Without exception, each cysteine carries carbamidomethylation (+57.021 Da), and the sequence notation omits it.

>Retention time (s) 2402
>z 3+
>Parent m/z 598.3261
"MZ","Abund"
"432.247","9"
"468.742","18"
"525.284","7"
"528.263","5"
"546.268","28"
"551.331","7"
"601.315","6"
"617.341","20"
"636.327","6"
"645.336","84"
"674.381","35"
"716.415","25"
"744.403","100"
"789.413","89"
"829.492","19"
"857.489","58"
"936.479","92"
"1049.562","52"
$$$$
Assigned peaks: no assignments
Proposed sequence: not identified
Precursor neutral mass: 1791.956 Da

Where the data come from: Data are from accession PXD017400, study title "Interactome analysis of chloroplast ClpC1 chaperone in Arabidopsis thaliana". The material is from Arabidopsis thaliana. Sample conditions: material: rosette leaf, StrepTactin affinity eluate. Digested with trypsin. Instrument: Q Exactive.